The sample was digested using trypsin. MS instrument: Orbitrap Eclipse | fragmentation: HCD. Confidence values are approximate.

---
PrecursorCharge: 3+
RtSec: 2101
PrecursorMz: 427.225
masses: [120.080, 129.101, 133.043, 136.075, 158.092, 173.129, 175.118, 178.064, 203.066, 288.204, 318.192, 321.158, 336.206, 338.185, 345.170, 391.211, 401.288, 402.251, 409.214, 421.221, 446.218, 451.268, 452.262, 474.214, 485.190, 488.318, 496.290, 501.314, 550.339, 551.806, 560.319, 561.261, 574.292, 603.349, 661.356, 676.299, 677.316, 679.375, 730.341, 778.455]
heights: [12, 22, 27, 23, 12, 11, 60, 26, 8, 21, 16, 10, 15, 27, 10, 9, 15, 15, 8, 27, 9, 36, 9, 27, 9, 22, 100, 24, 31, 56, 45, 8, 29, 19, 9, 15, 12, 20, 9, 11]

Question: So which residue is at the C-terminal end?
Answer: R, arginine.

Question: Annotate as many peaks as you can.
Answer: 496.290 = y8^2, 175.118 = y1, 551.806 = y9-17^2, 560.319 = y9^2, 451.268 = y3, 550.339 = y4, 421.221 = parent-18^3, 133.043 = a1, 338.185 = y2, 136.075 = Y immonium, 679.375 = y5, 158.092 = y1-17, 778.455 = y6, 321.158 = y2-17, 661.356 = y5-18, 730.341 = b6, 485.190 = b4-17

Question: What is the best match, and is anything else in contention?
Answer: C[+57.0215]QGRVEVLYR [0.99]

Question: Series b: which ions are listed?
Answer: b6.

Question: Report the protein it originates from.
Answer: Scavenger receptor cysteine-rich domain-containing protein DMBT1 (DMBT1, Q9UGM3), residues 372 to 381.

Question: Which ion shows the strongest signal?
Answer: The ion y8^2 gives the peak at m/z 496.290; it corresponds to the last 8 residues (GRVEVLYR), charge 2+.